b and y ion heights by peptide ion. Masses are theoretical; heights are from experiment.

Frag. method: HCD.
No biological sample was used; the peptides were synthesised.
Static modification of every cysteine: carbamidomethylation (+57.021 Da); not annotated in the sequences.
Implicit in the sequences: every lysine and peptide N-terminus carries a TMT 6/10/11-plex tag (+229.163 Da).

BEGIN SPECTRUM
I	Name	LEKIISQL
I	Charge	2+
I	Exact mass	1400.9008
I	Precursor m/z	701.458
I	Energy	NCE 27
[260.160,0.060] "y2", [343.254,0.110] "b1", [347.193,0.070] "y3", [460.277,0.020] "y4", [471.823,0.230] "b4(2+)", [472.297,0.110] "b2", [528.365,0.770] "b5(2+)", [571.881,0.380] "b6(2+)", [635.910,1.000] "b7(2+)", [930.619,0.110] "y6",
[942.639,0.030] "b4", [1055.723,0.070] "b5", [1059.661,0.050] "y7", [1142.755,0.050] "b6"
END SPECTRUM

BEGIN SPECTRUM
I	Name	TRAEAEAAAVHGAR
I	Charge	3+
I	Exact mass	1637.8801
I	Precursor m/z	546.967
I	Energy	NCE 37
[175.119,0.980] "y1", [220.622,0.430] "y4(2+)", [303.178,0.340] "y3", [305.675,0.200] "y6(2+)", [344.203,0.370] "b4(2+)", [379.722,0.200] "b5(2+)", [440.236,0.560] "y4", [444.243,0.530] "b6(2+)", [479.761,0.340] "b7(2+)", [515.280,0.610] "b8(2+)",
[539.305,0.450] "y5", [550.799,1.000] "b9(2+)", [600.333,0.520] "b10(2+)", [610.342,0.430] "y6", [681.379,0.430] "y7", [697.373,0.290] "b12(2+)", [732.891,0.170] "b13(2+)", [752.416,0.410] "y8", [958.516,0.170] "b7", [1100.590,0.270] "b9",
[1199.658,0.270] "b10"
END SPECTRUM

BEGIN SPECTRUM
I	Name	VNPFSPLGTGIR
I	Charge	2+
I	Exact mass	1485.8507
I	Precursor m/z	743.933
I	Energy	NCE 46
[175.119,0.720] "y1", [288.203,0.050] "y2", [329.239,0.800] "b1", [345.224,0.110] "y3", [443.282,1.000] "b2", [446.272,0.080] "y4", [503.294,0.150] "y5", [540.334,0.150] "b3", [616.378,0.060] "y6", [687.403,0.220] "b4",
[713.430,0.280] "y7", [774.435,0.250] "b5", [800.462,0.140] "y8", [947.531,0.060] "y9", [984.572,0.030] "b7", [1041.593,0.020] "b8", [1044.584,0.230] "y10", [1158.627,0.090] "y11"
END SPECTRUM

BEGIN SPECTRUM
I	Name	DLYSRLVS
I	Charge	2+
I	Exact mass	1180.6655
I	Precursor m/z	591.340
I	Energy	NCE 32
[106.050,0.020] "y1", [205.118,0.080] "y2", [345.197,0.310] "b1", [419.245,0.050] "y7(2+)", [432.742,0.670] "b5(2+)", [458.281,0.130] "b2", [489.285,0.340] "b6(2+)", [538.819,1.000] "b7(2+)", [621.345,0.250] "b3", [708.377,0.080] "b4",
[724.399,0.130] "y6", [837.483,0.290] "y7"
END SPECTRUM

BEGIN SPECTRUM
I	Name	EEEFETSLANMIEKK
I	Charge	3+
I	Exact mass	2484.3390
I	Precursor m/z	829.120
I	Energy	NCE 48
[359.213,0.530] "b1", [367.270,0.060] "y2(2+)", [376.276,0.520] "y1", [488.255,0.500] "b2", [488.334,0.030] "y4(2+)", [617.298,1.000] "b3", [733.534,0.130] "y2", [764.366,0.450] "b4", [862.576,0.070] "y3", [893.409,0.430] "b5",
[975.660,0.040] "y4", [994.457,0.110] "b6", [1081.489,0.140] "b7", [1220.744,0.030] "y6", [1265.610,0.030] "b9", [1379.653,0.020] "b10"
END SPECTRUM